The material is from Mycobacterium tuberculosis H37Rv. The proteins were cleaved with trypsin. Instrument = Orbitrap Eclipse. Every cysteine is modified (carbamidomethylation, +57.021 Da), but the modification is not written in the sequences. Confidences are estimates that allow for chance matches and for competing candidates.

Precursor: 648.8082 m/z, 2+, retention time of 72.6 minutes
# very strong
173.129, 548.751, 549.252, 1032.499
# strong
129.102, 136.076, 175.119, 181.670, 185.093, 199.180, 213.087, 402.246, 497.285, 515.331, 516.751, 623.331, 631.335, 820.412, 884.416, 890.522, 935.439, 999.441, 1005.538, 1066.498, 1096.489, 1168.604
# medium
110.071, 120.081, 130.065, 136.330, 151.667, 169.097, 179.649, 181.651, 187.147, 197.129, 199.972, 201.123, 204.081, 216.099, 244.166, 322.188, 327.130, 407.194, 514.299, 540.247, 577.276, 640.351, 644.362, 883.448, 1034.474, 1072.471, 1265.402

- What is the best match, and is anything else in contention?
  TVPDNM(ox)GMLFR - very strong, 98%

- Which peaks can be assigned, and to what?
  y9++ iso1 (549.252); y9++ (548.751); a2 (173.129); y9-CH4SO (1032.499); y9 (1096.489); y5 (623.331); y7-CH4SO (820.412); y1 (175.119); y8 (999.441); y8-CH4SO (935.439); y9-CH4SO++ (516.751); y7 (884.416); b2 (201.123); int(PDN) (327.130); y2 (322.188); imm(F) (120.081)

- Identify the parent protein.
  Probable ribonucleotide transport ATP-binding protein mkl (mkl, P9WQL5), residues 229 to 239.

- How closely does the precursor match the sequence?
  The theoretical value, m/z 648.8074, yields a relative error of +1.2 ppm.